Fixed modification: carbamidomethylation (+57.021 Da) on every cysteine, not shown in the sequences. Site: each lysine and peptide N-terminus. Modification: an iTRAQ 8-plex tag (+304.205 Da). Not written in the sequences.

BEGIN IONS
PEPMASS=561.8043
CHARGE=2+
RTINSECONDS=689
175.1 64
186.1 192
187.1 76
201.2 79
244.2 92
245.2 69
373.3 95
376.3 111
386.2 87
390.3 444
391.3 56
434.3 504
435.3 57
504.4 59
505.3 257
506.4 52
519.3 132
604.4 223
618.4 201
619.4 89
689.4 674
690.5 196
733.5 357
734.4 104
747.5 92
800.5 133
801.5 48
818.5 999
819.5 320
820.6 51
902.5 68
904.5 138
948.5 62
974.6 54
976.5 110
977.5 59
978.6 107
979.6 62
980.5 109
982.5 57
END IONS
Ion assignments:
ion	m/z
y1	175.1
y3	390.3
y4	519.3
y5	618.4
y6	689.4
b1	434.3
b2	505.3
b3	604.4
b4	733.5
b6	948.5
y3-17	373.3
y3 13C	391.3
b1 13C	435.3
b2 13C	506.4
y5 13C	619.4
y6 13C	690.5
b4 13C	734.4
Best match: EAVESQR - almost certain
PTMs: only the fixed ones
Chemical formula: C39[13C]7H79N14[15N]O17
Explained intensity: 53%
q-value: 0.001
Observed mass: 1121.594 Da
Order not fixed by the main ion series: S5-Q6

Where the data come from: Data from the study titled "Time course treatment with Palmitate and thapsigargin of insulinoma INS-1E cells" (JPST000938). Sample from Rattus rattus. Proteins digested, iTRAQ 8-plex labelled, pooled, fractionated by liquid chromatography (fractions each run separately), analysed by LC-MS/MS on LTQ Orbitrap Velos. Recorded for this sample: material: INS-1E insulinoma cells; strain: INS-1E. The protein sample was treated with trypsin for digestion. MS/MS on LTQ Orbitrap Velos, fragmentation by CID. Fragment masses are of low resolution, good to about 0.5 m/z.